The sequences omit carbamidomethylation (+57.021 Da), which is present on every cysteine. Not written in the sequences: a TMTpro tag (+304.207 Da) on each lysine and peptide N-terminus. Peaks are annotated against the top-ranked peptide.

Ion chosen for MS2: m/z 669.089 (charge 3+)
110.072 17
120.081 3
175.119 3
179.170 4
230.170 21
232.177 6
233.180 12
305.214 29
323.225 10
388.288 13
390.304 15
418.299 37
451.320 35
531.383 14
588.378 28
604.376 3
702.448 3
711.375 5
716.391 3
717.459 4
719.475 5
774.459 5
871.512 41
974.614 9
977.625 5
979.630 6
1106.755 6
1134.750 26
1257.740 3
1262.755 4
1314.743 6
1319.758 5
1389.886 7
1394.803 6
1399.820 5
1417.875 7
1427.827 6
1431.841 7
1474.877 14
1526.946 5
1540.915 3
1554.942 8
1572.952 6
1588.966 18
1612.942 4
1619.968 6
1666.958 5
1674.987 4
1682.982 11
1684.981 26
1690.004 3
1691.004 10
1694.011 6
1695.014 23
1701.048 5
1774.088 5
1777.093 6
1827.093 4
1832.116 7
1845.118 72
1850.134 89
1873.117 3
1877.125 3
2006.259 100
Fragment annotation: imm. H = 110.07 | cleaved tag = 305.21 | a1+ = 390.30 | b1+ = 418.30 | y1+ = 451.32 | b2+ = 531.38 | y2+ = 588.38 | int. GGGK = 604.38 | b5+ = 702.45 | y3+ = 774.46 | y4+ = 871.51 | a6+ = 1106.76 | b6+ = 1134.75 | a8+ = 1389.89 | b8+ = 1417.88 | y8+ = 1474.88 | a9+ = 1526.95 | b9+ = 1554.94
Call: IIGGGKPWHK
Est. probability: 0.99
Mods: only the fixed ones
Chemical formula: C76[13C]21H156N18[15N]6O20
Share of listed intensity explained: 35%
Bonds covered: 7 of 9
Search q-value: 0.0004
Measured neutral mass: 2004.245 Da
Stretches of unproven order: none

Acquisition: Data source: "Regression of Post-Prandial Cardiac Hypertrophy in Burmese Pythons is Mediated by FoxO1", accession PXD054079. Organism of origin: Python bivittatus. Recorded for this sample: material: heart ventricle tissue; mixed: pooled feeding timepoints (TMT multiplex). Protease: trypsin. Data were collected on Q Exactive HF-X. Fragment peaks have been charge-reduced to 1+ wherever their charge could be determined.